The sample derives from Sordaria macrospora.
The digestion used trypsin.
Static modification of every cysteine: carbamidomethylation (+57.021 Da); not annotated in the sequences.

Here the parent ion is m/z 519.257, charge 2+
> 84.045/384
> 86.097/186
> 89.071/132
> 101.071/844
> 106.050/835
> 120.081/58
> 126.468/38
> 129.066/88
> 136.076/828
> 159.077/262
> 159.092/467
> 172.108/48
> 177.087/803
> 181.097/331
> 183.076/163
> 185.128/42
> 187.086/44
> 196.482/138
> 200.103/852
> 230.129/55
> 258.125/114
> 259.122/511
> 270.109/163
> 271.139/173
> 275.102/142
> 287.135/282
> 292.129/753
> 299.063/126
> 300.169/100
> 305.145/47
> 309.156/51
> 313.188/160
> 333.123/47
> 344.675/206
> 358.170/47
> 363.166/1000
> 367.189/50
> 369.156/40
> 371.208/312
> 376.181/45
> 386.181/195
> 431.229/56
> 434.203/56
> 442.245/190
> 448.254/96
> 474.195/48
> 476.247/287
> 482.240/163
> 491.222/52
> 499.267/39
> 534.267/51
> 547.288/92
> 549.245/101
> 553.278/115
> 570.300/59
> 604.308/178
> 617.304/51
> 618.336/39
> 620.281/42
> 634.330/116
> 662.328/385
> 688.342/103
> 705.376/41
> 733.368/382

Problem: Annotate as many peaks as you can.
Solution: 106.050 y1; 177.087 y2; 305.145 y3; 376.181 y4; 292.129 b2; 363.166 b3; 476.247 b4; 662.328 b5; 733.368 b6; 159.077 y2-H2O; 287.135 y3-H2O; 358.170 y4-H2O; 275.102 b2-NH3; 448.254 a4; 634.330 a5; 172.108 internal QA-CO; 185.128 internal AL; 200.103 internal QA; 230.129 internal WA-CO; 258.125 internal WA; 271.139 internal AQA; 300.169 internal LW; 313.188 internal QAL; 371.208 internal ALW; 386.181 internal WAQ; 442.245 internal ALWA; 499.267 internal QALW; 84.045 imm Q-NH3; 86.097 imm L/I; 101.071 imm Q; 136.076 imm Y; 159.092 imm W

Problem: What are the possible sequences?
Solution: YQALWAQAS - very strong, 99%

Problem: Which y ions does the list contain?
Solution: y1, y2, y3 and y4.

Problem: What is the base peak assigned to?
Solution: At m/z 363.166 the ion is b3, which denotes the first 3 residues (YQA), charge 1+.